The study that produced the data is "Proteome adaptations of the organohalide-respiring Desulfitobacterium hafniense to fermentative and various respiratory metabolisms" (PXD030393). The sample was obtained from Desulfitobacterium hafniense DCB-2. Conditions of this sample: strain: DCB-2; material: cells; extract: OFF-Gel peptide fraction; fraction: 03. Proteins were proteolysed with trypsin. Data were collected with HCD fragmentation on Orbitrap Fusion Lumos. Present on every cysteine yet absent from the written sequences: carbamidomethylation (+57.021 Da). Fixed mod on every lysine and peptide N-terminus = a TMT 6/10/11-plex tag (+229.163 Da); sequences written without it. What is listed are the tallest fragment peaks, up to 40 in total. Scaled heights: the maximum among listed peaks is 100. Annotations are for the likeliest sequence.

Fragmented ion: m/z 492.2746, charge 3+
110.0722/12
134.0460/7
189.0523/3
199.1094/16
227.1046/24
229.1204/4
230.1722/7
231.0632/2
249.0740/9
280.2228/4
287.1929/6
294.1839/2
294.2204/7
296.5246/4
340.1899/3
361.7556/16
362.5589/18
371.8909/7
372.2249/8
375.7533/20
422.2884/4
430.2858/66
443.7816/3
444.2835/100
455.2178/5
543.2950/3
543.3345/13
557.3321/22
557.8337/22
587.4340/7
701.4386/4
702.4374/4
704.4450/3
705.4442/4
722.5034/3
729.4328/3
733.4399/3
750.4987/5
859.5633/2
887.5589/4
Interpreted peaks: 134.0460 is y1 +D, 249.0740 is y2 +D, 587.4340 is b1 +K, 294.2204 is b1(2+), 750.4987 is b2 +Y, 375.7533 is b2(2+), 887.5589 is b3 +H, 444.2835 is b3(2+), 557.3321 is b5(2+) +PE, 231.0632 is y2-H2O, 722.5034 is a2, 859.5633 is a3, 199.1094 is PE-CO internal, 227.1046 is PE internal, 229.1204 is ID internal, 340.1899 is PEI internal, 455.2178 is PEID internal, 110.0722 is Imm-H, 230.1722 is tag ion, 557.8337 is b5(2+) iso1
Putative peptide: KYHPEIDD (secure)
Mass error: +10.2 ppm; Bonds covered: 6 of 7; Organism: Desulfitobacterium hafniense